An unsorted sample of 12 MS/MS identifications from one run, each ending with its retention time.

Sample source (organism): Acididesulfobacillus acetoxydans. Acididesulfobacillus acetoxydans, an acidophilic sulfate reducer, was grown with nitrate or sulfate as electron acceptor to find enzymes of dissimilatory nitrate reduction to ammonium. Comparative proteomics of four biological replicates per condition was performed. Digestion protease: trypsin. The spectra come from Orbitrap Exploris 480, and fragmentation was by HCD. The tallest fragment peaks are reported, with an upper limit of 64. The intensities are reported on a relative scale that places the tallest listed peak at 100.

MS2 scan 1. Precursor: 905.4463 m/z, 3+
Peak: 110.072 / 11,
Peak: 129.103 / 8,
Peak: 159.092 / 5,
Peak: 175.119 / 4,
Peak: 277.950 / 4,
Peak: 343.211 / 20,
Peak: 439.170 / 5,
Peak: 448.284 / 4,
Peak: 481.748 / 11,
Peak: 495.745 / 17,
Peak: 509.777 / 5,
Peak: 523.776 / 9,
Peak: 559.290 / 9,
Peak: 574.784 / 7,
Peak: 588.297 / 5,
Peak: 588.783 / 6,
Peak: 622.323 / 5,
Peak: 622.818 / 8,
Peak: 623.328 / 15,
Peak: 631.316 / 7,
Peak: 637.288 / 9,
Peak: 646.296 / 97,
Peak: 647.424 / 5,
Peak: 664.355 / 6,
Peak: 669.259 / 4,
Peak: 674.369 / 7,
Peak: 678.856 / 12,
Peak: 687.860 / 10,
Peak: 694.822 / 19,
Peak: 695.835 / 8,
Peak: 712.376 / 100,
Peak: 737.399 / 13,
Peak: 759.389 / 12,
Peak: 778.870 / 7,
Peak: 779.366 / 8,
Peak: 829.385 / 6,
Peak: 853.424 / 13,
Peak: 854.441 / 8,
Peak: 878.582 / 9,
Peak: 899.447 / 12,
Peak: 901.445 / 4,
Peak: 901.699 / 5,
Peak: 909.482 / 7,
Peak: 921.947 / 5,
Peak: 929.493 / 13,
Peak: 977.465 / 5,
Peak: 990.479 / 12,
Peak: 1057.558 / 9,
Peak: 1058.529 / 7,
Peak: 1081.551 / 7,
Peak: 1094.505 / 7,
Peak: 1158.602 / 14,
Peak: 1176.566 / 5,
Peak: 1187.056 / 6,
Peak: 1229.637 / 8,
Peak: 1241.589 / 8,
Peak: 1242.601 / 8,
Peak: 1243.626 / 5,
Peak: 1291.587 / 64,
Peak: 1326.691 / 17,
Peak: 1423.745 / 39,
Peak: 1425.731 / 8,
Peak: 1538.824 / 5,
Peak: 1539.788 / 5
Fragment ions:
y1 175.119
y3 343.211
y7 759.389
y9 929.493
y11 1057.558
y12 1158.602
y13 1229.637
y14 1326.691
y15 1423.745
y15^2 712.376
b5 623.328
b7 853.424
b8 990.479
b8^2 495.745
b9 1176.566
b9^2 588.783
b10 1291.587
b10^2 646.296
b11^2 694.822
b13^2 778.870
b14^2 829.385
b10-H2O^2 637.288
p-H2O^3 899.447
H immonium 110.072
W immonium 159.092
b13^2 13C 779.366
Possible sequences: {"TRIHDTEHWDPPATGAGIGMIDAPR": "99%"}
Eluted at 24.8 min

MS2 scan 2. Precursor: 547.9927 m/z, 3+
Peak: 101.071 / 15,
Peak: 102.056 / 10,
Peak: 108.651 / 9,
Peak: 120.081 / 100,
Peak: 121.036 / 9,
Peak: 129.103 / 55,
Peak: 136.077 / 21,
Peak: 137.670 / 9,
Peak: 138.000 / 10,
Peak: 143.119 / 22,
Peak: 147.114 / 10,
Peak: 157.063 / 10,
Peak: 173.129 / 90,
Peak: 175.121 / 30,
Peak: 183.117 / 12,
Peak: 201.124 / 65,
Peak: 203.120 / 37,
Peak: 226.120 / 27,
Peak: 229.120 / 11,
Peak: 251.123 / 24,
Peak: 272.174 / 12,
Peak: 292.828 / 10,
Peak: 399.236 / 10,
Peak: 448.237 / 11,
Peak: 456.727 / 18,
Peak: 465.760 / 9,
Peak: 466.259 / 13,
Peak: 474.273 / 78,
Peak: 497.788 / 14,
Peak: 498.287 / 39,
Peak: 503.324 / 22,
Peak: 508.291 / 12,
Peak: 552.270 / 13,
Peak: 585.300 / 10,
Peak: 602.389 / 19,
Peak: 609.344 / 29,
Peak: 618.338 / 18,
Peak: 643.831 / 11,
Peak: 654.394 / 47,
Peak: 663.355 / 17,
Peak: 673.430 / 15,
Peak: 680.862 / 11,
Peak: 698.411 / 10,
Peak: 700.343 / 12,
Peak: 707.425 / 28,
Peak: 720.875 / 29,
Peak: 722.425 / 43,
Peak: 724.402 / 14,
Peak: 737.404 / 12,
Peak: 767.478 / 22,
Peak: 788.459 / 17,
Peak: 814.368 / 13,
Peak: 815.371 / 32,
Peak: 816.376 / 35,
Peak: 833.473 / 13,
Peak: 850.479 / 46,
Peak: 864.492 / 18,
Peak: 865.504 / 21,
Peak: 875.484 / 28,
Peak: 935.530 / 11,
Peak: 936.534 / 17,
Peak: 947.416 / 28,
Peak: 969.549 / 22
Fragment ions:
y1 147.114
y4 503.324
y5 602.389
y6 673.430
y7 788.459
y8 875.484
y13^2 707.425
b2 229.120
b6 654.394
b7 767.478
b9 969.549
y1-H2O 129.103
y13-H2O^2 698.411
a2 201.124
Possible sequences: {"DIVRVALSDAVDKLK": "99%"}
Eluted at 32.5 min

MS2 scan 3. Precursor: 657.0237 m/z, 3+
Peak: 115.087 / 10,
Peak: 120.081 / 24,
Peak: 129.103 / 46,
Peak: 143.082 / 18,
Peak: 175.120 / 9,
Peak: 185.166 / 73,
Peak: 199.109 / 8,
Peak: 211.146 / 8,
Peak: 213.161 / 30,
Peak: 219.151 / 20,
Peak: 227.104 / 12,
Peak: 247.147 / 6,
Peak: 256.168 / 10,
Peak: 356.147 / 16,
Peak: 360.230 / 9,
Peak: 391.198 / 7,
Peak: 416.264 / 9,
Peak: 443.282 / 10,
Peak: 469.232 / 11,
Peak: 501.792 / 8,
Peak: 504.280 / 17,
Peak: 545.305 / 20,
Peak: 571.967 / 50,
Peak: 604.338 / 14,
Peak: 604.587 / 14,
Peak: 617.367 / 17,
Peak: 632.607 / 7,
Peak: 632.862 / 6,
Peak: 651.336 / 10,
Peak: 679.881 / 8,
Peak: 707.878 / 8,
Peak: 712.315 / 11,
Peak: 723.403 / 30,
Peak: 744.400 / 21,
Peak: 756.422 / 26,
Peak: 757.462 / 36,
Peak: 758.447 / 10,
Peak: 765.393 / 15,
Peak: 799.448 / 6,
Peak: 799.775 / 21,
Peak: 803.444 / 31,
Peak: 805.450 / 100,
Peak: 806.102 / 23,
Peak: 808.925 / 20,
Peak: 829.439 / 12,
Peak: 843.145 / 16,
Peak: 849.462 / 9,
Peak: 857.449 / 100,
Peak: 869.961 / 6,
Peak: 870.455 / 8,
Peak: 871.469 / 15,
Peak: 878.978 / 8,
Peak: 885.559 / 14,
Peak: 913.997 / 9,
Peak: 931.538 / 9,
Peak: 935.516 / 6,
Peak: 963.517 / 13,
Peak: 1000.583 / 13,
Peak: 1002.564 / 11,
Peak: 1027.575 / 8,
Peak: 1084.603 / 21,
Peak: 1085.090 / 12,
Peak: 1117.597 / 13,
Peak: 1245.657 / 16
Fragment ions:
y1 175.120
y3 391.198
y4 504.280
y5 617.367
y6 803.444
y7 931.538
y8 1002.564
y8^2 501.792
y9 1117.597
y10 1245.657
y11^2 679.881
y12^2 744.400
y13^2 808.925
y14^2 857.449
y14^3 571.967
y15^2 913.997
b2 143.082
b3 256.168
a2 115.087
p-NH3^3 651.336
PEE internal 356.147
LPEE internal 469.232
PEEIQD internal 712.315
Possible sequences: {"AALPEEIQDAKWILSER": "99%"}
Another precursor seems to contribute: VIFVNKLDRENANLDKVLEQLR/4 at m/z 657.38, with b2 213.161, b3 360.230, y3 416.264, y4 545.305, y6 757.462, y7 885.559, y8 1000.583
Eluted at 35.1 min

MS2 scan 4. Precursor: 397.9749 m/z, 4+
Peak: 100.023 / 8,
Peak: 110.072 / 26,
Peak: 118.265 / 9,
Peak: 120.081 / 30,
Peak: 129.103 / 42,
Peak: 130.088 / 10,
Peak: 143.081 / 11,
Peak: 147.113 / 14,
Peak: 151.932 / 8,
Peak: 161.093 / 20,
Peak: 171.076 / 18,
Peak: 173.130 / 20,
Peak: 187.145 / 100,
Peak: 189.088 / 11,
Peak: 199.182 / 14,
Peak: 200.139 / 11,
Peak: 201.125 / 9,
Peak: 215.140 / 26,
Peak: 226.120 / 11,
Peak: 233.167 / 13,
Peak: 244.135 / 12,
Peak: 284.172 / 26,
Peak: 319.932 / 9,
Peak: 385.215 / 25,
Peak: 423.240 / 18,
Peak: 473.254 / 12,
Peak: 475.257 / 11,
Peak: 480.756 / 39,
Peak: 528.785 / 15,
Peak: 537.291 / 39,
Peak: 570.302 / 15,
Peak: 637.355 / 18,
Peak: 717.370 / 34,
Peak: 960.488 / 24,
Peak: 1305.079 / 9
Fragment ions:
y1 147.113
y2 284.172
y3 385.215
y5 570.302
y6 717.370
y7^2 423.240
y8 960.488
y8^2 480.756
y9^2 537.291
y11^2 637.355
b2 215.140
y1-H2O 129.103
y1-NH3 130.088
y9-NH3^2 528.785
a2 187.145
TS-CO internal 161.093
TS-H2O internal 171.076
SL-CO internal 173.130
TS internal 189.088
SL internal 201.125
H immonium 110.072
F immonium 120.081
Possible sequences: {"TLTSLIDKFNATHK": "99%"}
Eluted at 25.8 min

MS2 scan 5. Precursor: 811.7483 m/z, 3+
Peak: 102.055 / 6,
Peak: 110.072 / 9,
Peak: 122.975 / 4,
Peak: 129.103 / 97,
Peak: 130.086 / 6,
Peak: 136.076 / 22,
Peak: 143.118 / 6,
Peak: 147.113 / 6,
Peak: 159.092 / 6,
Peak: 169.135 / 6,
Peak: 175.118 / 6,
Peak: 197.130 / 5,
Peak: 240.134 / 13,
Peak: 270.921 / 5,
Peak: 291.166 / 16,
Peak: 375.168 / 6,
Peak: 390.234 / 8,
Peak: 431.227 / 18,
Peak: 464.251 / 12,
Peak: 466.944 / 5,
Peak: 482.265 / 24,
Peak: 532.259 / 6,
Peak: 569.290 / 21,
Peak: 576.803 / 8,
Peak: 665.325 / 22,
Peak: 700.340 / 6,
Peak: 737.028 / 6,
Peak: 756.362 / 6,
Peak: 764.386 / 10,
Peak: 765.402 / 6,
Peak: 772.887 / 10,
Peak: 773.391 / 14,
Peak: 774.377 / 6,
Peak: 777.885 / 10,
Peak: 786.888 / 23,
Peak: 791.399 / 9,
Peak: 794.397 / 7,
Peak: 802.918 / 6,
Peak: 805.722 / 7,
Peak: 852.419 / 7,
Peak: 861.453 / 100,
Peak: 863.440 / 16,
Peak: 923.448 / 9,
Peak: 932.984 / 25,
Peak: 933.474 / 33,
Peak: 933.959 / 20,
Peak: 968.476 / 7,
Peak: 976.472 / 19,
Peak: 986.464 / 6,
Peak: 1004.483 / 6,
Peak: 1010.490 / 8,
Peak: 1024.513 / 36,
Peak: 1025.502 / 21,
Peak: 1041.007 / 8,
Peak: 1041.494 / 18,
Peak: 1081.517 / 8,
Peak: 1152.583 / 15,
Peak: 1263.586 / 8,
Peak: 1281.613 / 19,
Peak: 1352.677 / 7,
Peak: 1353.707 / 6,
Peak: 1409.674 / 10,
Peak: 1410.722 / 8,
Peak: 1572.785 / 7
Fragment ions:
y1 147.113
y3 291.166
y4 390.234
y7 665.325
y8 764.386
y9 861.453
y9^2 431.227
y10 1024.513
y11^2 576.803
y13 1352.677
y16^2 791.399
y18^2 932.984
y19^2 976.472
y20^2 1041.007
b4 482.265
b5 569.290
b7 852.419
b8 923.448
b9 1010.490
b10 1081.517
b11 1152.583
b12 1281.613
b14 1572.785
b14^2 786.888
y1-H2O 129.103
y1-NH3 130.086
b4-H2O 464.251
b10-H2O^2 532.259
b12-H2O 1263.586
b14-H2O^2 777.885
a2 197.130
VGSM internal 375.168
E immonium 102.055
Y immonium 136.076
W immonium 159.092
Possible sequences: {"[Gln->pyro-Glu]-QLKESPWASAAEKYPVGSMVSGK": "99%"}
Eluted at 29.1 min

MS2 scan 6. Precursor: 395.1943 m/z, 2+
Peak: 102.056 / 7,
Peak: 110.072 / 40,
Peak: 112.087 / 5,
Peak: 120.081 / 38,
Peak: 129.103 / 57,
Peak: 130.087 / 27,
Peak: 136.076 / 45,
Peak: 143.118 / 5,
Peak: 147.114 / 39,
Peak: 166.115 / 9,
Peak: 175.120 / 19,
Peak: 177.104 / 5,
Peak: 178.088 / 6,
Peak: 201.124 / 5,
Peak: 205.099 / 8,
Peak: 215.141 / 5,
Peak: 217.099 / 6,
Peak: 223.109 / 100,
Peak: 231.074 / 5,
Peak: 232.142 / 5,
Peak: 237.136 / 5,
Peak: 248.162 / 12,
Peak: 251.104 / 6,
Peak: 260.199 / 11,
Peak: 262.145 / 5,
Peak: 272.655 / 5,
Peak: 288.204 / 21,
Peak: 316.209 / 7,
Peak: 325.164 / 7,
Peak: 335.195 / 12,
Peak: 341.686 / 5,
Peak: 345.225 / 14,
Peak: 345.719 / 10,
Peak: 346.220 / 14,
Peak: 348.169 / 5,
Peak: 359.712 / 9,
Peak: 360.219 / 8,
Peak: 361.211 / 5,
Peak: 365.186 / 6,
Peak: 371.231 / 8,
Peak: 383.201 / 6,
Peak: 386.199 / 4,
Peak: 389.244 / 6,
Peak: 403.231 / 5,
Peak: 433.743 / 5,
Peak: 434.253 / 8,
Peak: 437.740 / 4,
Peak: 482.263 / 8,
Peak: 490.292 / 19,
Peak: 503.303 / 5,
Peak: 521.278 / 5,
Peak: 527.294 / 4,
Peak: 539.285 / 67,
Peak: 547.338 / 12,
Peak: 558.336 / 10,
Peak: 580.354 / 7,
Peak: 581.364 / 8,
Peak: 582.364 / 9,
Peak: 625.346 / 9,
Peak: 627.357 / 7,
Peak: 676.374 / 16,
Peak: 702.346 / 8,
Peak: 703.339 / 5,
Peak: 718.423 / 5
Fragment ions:
y1 147.114
y2 248.162
y3 335.195
y4 482.263
y5 539.285
y6 702.346
b2 251.104
y1-H2O 129.103
y1-NH3 130.087
y5-H2O 521.278
a2 223.109
GF-CO internal 177.104
GF internal 205.099
F immonium 120.081
Y immonium 136.076
Possible sequences: {"SYGFSTK": "99%"}
Eluted at 11.9 min

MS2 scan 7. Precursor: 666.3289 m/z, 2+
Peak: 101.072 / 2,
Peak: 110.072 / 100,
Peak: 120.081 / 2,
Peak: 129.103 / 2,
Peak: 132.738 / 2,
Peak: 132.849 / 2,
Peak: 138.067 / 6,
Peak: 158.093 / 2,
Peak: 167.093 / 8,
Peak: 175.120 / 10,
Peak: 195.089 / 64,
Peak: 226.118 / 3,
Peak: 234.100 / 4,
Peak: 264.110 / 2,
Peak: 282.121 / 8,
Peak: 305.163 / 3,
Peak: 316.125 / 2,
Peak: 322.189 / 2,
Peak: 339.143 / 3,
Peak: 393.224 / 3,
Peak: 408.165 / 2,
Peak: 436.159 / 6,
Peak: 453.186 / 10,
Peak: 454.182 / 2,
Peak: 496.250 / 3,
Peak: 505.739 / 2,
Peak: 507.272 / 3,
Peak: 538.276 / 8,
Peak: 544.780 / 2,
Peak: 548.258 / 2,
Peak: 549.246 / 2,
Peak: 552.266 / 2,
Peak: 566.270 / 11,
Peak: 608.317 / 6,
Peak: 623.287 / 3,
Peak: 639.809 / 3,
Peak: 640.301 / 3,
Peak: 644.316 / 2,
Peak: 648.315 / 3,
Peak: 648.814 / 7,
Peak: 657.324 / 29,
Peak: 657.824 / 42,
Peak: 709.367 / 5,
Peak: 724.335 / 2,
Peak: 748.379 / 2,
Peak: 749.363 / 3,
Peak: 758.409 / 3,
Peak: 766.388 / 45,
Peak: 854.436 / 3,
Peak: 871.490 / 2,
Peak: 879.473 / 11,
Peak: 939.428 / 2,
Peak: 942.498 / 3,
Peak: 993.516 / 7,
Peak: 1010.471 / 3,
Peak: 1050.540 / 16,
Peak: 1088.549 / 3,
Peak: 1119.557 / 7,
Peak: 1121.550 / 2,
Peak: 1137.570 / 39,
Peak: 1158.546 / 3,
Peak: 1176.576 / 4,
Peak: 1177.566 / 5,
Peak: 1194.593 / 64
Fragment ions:
y1 175.120
y2 322.189
y3 393.224
y4 507.272
y5 608.317
y6 709.367
y7 766.388
y8 879.473
y9 993.516
y10 1050.540
y11 1137.570
y12 1194.593
b2 195.089
b3 282.121
b4 339.143
b5 453.186
b6 566.270
b7 623.287
b8 724.335
b10 939.428
b11 1010.471
b11^2 505.739
y1-NH3 158.093
y2-NH3 305.163
y7-H2O 748.379
y7-NH3 749.363
y11-H2O 1119.557
y12-H2O 1176.576
y12-NH3 1177.566
b3-H2O 264.110
b5-NH3 436.159
b6-H2O 548.258
b6-NH3 549.246
a2 167.093
a6 538.276
p-H2O^2 657.324
GSGN internal 316.125
H immonium 110.072
F immonium 120.081
p-H2O^2 13C 657.824
Possible sequences: {"HGSGNIGTTNAFR": "99%"}
Eluted at 9.7 min

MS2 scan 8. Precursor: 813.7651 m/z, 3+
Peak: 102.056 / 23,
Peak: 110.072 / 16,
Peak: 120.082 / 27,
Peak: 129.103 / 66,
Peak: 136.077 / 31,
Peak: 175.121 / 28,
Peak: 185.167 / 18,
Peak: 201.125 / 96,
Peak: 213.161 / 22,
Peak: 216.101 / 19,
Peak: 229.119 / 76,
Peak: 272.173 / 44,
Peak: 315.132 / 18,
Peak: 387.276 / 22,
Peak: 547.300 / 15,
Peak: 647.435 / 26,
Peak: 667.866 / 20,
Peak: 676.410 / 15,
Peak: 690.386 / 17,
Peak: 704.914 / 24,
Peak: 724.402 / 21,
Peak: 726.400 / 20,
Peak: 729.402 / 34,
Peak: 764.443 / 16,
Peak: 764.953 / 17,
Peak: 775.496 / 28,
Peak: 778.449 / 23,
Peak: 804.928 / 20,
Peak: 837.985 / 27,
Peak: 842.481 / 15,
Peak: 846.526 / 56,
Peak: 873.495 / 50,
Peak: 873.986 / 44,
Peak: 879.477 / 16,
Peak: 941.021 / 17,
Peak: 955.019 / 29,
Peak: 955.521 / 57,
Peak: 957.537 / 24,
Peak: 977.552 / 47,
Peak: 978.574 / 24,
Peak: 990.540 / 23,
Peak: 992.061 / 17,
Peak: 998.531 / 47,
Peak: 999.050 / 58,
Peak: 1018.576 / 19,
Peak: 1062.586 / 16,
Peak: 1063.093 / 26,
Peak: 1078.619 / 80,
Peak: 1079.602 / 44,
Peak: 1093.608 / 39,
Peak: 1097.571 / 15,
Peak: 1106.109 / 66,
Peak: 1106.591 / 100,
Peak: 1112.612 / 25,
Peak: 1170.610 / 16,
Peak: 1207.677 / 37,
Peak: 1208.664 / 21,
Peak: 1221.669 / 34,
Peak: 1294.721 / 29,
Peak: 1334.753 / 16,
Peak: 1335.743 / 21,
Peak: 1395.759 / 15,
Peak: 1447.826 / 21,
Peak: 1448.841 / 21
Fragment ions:
y1 175.121
y2 272.173
y7 729.402
y8 842.481
y10^2 547.300
y12 1334.753
y12^2 667.866
y13 1447.826
y13^2 724.402
y15^2 837.985
y16^2 873.495
y17^2 955.019
y18^2 998.531
y20^2 1062.586
y21^2 1106.109
y22^2 1170.610
b2 229.119
y21-NH3^2 1097.571
a2 201.125
SGA internal 216.101
E immonium 102.056
H immonium 110.072
Y immonium 136.077
y17^2 13C 955.521
y20^2 13C 1063.093
y13 13C 1448.841
Possible sequences: {"VESGASYANILLQHNLGALSEPR": "99%"}
Eluted at 33.7 min

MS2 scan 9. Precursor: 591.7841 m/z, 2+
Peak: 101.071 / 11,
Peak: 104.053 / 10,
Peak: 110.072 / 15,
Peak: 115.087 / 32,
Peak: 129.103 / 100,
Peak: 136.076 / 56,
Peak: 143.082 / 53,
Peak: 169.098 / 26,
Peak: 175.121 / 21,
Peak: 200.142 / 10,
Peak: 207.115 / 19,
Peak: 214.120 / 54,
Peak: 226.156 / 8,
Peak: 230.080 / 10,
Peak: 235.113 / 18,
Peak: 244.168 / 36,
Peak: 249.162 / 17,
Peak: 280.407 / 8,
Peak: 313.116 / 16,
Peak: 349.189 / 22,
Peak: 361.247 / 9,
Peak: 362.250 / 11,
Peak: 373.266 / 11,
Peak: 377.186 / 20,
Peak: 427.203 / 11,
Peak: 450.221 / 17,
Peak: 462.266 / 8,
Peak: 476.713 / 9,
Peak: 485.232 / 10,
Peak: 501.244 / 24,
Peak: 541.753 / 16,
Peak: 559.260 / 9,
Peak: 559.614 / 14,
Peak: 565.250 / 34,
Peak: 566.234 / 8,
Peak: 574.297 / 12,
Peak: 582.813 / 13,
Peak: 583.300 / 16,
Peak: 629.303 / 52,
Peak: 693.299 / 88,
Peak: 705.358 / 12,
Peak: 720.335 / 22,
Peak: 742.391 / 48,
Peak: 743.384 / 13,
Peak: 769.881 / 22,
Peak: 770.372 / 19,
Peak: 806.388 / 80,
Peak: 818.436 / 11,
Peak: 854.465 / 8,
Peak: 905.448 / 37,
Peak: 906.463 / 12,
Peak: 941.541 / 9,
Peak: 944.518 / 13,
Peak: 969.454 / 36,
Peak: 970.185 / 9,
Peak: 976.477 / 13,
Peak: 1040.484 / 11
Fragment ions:
y1 175.121
y3 450.221
y4 565.250
y5 693.299
y6 806.388
y7 969.454
y7^2 485.232
y8 1040.484
b2 143.082
b3 214.120
b4 377.186
y4-CH4SO 501.244
y5-CH4SO 629.303
y6-CH4SO 742.391
y7-NH3^2 476.713
a2 115.087
a4 349.189
Q immonium 101.071
M immonium 104.053
Y immonium 136.076
Possible sequences: {"AAAYLQDQM[Oxidation]R": "99%"}
Eluted at 10.2 min

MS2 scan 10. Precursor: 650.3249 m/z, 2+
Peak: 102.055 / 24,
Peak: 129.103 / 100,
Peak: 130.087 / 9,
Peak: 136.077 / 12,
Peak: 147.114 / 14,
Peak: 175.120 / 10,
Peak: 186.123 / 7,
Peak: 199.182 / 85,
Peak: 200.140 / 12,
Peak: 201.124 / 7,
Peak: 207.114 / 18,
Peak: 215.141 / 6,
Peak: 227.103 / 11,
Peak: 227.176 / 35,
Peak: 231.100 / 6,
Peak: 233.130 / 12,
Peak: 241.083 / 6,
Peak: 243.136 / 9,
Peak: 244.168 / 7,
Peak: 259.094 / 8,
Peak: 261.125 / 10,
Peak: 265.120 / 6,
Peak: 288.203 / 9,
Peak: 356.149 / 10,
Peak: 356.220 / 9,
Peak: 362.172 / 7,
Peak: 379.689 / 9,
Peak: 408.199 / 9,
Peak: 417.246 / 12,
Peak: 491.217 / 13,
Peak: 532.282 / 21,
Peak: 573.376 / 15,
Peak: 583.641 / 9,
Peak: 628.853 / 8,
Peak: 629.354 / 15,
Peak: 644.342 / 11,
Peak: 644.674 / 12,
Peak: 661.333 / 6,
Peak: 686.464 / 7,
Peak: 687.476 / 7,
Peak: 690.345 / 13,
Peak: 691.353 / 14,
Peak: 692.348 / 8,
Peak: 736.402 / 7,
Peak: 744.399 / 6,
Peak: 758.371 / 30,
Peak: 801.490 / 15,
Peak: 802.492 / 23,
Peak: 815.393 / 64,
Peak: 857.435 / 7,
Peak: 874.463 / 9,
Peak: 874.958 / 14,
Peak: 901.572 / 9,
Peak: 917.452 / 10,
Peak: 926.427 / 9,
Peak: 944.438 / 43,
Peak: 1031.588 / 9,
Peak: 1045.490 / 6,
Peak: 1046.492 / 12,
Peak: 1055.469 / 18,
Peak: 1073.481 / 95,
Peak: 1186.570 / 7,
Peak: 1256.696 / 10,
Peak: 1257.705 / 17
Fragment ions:
y1 175.120
y2 288.203
y3 417.246
y6 758.371
y6^2 379.689
y7 815.393
y7^2 408.199
y8 944.438
y9 1073.481
y10 1186.570
b2 227.176
b3 356.220
y8-H2O 926.427
y9-H2O 1055.469
a2 199.182
IE-CO internal 215.141
PE internal 227.103
EE-CO internal 231.100
EE-H2O internal 241.083
IE internal 243.136
EE internal 259.094
E immonium 102.055
Possible sequences: {"LIEEGPEDELR": "99%"}
Another precursor seems to contribute: KAPYTEPEEVDIANKIK/3 at m/z 649.02, with y1 147.114, b2 200.140, y5 573.376, y6 686.464, b6 690.345, y7 801.490, b9 1045.490
Eluted at 18.9 min

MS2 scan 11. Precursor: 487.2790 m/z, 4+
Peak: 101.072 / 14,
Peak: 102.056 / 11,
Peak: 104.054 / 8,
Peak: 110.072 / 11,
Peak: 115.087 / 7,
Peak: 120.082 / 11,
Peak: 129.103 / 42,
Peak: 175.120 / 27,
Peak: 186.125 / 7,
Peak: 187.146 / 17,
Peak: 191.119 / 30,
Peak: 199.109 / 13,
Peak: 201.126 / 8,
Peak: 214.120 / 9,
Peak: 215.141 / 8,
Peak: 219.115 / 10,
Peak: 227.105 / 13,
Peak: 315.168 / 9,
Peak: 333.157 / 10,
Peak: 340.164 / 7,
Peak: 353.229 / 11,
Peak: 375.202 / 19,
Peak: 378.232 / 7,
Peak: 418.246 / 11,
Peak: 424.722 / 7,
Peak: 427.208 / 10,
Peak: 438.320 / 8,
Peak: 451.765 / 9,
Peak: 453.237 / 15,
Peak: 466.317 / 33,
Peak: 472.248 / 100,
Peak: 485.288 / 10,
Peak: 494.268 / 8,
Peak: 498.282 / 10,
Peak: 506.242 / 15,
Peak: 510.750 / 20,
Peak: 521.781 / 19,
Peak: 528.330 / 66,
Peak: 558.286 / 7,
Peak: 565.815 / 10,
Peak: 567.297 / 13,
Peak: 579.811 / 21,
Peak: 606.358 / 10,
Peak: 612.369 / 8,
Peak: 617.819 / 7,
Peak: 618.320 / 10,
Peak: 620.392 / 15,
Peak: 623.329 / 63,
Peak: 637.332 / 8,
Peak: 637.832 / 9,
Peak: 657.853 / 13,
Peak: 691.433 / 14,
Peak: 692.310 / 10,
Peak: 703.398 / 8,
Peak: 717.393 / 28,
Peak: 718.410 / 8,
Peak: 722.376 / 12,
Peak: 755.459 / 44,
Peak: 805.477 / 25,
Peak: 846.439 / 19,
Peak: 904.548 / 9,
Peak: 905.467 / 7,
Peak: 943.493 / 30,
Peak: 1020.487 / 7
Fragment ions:
y1 175.120
y6 717.393
y7 846.439
y8 943.493
y8^2 472.248
y8^3 315.168
y9^2 521.781
y14^3 494.268
b3 353.229
b4 466.317
b6 620.392
b7 691.433
b8 805.477
b9 904.548
b12-H2O^2 606.358
a4 438.320
PGAN internal 340.164
E immonium 102.056
Possible sequences: {"RPVLPGANVVPEGDELKR": "99%"}
Another precursor seems to contribute: IKEIQVTLDGPQPVHDR/4 at m/z 487.02, with y3 427.208, y5 623.329, y8 905.467, y9 1020.487
Eluted at 19.3 min

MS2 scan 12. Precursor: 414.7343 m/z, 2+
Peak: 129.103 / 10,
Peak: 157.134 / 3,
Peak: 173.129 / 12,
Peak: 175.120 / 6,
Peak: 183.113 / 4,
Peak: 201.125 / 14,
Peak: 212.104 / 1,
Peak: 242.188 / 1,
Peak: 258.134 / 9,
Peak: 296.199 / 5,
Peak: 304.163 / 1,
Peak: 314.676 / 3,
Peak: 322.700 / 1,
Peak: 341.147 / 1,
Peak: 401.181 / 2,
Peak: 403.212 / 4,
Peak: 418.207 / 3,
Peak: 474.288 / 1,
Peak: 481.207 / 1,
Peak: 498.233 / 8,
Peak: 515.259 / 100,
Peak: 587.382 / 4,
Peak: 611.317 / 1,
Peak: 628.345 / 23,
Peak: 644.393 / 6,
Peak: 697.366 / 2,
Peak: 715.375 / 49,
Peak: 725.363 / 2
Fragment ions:
y1 175.120
y2 304.163
y3 418.207
y4 515.259
y4^2 258.134
y5 628.345
y5^2 314.676
y6 715.375
b2 201.125
y3-NH3 401.181
y4-NH3 498.233
y5-NH3 611.317
y6-H2O 697.366
b2-H2O 183.113
b3-H2O 296.199
a2 173.129
PN internal 212.104
PNE internal 341.147
Possible sequences: {"ISIPNER": "99%"}
Eluted at 13.3 min